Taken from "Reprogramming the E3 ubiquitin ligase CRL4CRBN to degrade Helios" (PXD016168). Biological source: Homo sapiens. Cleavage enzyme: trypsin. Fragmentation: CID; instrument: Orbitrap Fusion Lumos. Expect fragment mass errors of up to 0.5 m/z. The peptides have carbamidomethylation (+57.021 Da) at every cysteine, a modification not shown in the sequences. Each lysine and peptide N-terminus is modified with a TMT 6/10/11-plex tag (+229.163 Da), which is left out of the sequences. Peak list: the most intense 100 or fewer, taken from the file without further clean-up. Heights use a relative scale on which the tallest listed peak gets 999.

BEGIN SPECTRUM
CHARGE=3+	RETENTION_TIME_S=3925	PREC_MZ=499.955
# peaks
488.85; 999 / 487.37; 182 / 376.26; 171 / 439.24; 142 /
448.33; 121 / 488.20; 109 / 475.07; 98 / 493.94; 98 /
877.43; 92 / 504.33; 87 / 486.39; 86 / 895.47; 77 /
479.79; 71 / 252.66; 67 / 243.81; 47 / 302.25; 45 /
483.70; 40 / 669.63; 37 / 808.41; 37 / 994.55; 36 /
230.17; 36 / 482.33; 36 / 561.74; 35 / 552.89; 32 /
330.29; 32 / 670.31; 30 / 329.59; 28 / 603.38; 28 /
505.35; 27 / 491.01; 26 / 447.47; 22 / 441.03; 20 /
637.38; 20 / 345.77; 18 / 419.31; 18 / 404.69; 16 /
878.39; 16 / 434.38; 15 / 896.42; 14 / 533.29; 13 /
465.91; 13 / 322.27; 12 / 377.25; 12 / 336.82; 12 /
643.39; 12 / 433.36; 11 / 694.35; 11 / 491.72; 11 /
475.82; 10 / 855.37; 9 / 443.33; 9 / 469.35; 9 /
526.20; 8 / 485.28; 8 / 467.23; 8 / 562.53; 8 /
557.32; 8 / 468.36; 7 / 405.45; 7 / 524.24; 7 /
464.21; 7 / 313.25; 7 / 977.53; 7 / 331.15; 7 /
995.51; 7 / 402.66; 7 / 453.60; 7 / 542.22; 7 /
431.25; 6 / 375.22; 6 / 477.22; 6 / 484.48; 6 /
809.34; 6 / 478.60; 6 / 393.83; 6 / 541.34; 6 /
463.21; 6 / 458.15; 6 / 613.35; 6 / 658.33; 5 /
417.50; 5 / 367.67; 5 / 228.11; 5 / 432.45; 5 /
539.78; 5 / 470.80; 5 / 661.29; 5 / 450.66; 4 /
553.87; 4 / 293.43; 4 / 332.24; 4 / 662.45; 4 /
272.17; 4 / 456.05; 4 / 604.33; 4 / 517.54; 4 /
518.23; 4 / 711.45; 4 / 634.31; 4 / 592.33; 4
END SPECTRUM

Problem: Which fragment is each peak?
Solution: 252.66 (y_2²⁺), 302.25 (y_3²⁺), 376.26 (y_1), 377.25 (y_1 iso1), 439.24 (b_6-H2O²⁺), 448.33 (b_6²⁺), 486.39 (y_2-H2O), 487.37 (y_2-NH3), 488.85 (b_7-H2O²⁺), 493.94 (precursor-H2O³⁺), 504.33 (y_2), 505.35 (y_2 iso1), 552.89 (b_8-H2O²⁺), 561.74 (b_8²⁺), 603.38 (y_3), 604.33 (y_3 iso1), 808.41 (b_5), 809.34 (b_5 iso1), 877.43 (b_6-H2O), 878.39 (b_6-H2O iso1), 895.47 (b_6), 896.42 (b_6 iso1), 994.55 (b_7), 995.51 (b_7 iso1)

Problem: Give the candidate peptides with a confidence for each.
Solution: YMIGNSVQK
P(correct): 99%
Alternatives: none

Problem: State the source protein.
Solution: Erbin (ERBIN, Q96RT1), residues 552 to 560.

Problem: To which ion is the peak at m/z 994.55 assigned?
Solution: The m/z 994.55 peak is b_7, meaning the first 7 residues (YMIGNSV), charge 1+.

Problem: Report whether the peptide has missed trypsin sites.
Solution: Count: 0.